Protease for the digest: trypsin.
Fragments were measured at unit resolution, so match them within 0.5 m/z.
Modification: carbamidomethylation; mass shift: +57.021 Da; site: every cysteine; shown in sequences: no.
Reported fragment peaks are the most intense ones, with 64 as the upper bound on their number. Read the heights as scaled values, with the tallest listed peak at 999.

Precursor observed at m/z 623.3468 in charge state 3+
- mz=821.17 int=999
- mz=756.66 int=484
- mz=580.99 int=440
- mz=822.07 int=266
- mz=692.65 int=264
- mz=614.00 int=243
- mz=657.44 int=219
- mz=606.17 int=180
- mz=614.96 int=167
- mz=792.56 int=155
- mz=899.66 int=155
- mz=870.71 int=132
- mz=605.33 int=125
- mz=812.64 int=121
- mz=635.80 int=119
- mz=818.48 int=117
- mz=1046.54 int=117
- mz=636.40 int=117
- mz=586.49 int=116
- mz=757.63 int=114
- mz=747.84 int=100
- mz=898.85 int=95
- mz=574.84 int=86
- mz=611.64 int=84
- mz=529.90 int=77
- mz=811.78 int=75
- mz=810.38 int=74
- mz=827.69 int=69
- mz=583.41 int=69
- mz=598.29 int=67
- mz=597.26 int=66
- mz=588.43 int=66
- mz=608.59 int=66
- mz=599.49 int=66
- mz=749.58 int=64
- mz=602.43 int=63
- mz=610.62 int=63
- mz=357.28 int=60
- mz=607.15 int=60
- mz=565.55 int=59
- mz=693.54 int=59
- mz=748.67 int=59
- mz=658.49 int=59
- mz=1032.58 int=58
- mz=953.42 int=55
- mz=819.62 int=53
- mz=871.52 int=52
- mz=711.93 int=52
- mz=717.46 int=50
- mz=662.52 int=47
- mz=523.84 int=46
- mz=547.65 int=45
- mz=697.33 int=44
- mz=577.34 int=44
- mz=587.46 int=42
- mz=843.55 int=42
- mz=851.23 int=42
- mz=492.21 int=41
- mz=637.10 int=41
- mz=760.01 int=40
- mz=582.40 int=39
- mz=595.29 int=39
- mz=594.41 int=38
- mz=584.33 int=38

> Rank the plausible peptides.
AGVEQIVINTWPGDLKK
Match confidence: 0.99

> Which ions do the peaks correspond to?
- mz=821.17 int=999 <y14²⁺>
- mz=756.66 int=484 <y13²⁺>
- mz=580.99 int=440 <y15³⁺>
- mz=822.07 int=266 <unknown>
- mz=692.65 int=264 <y12²⁺>
- mz=614.00 int=243 <unknown>
- mz=657.44 int=219 <y6>
- mz=606.17 int=180 <b11²⁺>
- mz=614.96 int=167 <unknown>
- mz=792.56 int=155 <unknown>
- mz=899.66 int=155 <unknown>
- mz=870.71 int=132 <y15²⁺>
- mz=605.33 int=125 <unknown>
- mz=812.64 int=121 <unknown>
- mz=635.80 int=119 <y11²⁺>
- mz=818.48 int=117 <unknown>
- mz=1046.54 int=117 <unknown>
- mz=636.40 int=117 <unknown>
- mz=586.49 int=116 <y10²⁺>
- mz=757.63 int=114 <unknown>
- mz=747.84 int=100 <unknown>
- mz=898.85 int=95 <y16²⁺>
- mz=574.84 int=86 <unknown>
- mz=611.64 int=84 <unknown>
- mz=529.90 int=77 <y9²⁺>
- mz=811.78 int=75 <unknown>
- mz=810.38 int=74 <b8>
- mz=827.69 int=69 <unknown>
- mz=583.41 int=69 <unknown>
- mz=598.29 int=67 <b6>
- mz=597.26 int=66 <unknown>
- mz=588.43 int=66 <unknown>
- mz=608.59 int=66 <unknown>
- mz=599.49 int=66 <unknown>
- mz=749.58 int=64 <unknown>
- mz=602.43 int=63 <unknown>
- mz=610.62 int=63 <unknown>
- mz=357.28 int=60 <b4>
- mz=607.15 int=60 <unknown>
- mz=565.55 int=59 <unknown>
- mz=693.54 int=59 <unknown>
- mz=748.67 int=59 <unknown>
- mz=658.49 int=59 <y6 M+1>
- mz=1032.58 int=58 <unknown>
- mz=953.42 int=55 <unknown>
- mz=819.62 int=53 <unknown>
- mz=871.52 int=52 <unknown>
- mz=711.93 int=52 <unknown>
- mz=717.46 int=50 <unknown>
- mz=662.52 int=47 <unknown>
- mz=523.84 int=46 <unknown>
- mz=547.65 int=45 <unknown>
- mz=697.33 int=44 <b7>
- mz=577.34 int=44 <unknown>
- mz=587.46 int=42 <unknown>
- mz=843.55 int=42 <y7>
- mz=851.23 int=42 <unknown>
- mz=492.21 int=41 <unknown>
- mz=637.10 int=41 <unknown>
- mz=760.01 int=40 <unknown>
- mz=582.40 int=39 <unknown>
- mz=595.29 int=39 <unknown>
- mz=594.41 int=38 <unknown>
- mz=584.33 int=38 <unknown>